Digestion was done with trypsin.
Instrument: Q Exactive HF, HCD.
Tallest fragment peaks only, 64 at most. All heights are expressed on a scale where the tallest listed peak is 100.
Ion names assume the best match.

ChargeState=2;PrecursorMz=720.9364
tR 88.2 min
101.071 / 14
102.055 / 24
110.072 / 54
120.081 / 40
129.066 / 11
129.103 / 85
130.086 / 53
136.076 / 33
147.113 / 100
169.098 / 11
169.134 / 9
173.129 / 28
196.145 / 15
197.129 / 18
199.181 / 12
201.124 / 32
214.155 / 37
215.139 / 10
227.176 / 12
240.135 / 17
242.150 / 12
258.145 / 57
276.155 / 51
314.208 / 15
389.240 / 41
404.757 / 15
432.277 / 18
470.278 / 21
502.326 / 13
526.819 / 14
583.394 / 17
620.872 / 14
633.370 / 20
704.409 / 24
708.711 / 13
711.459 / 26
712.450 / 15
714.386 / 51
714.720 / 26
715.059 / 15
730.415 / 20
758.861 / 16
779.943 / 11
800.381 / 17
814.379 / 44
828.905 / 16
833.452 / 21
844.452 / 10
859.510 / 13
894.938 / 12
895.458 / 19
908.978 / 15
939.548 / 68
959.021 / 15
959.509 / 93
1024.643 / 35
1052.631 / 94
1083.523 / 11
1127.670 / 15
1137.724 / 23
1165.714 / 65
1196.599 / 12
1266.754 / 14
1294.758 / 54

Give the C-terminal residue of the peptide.
Lysine [K].

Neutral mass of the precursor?
1439.858 Da, where the mass equals 2 times (m/z − 1.00728).

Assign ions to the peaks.
y_1 (147.11), y_2 (276.16), y_3 (389.24), y_4 (502.33), y_5 (633.37), y_6 (730.42), y_9 (1127.67), y_10 2+ (620.87), b_2 (201.12), b_3 (314.21), b_5 (583.39), b_6 (711.46), b_7 2+ (404.76), b_8 (939.55), b_8 2+ (470.28), b_9 (1052.63), b_9 2+ (526.82), b_10 (1165.71), b_11 (1294.76), y_1-H2O (129.10), y_1-NH3 (130.09), y_2-H2O (258.15), a_2 (173.13), a_9 (1024.64), a_10 (1137.72), internal-LI-CO (199.18), internal-LI (227.18), Imm-Q (101.07), Imm-E (102.06)

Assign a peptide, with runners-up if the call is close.
SLILRQPMILEK
Confidence: secure, 99%
Not ruled out: none

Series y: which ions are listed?
y1, y2, y3, y4, y5, y6, y9 and y10.

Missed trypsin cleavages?
1 skipped, after R5.

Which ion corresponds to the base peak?
The peak at m/z 147.113 belongs to y_1, i.e. the last residue (K), charge 1+.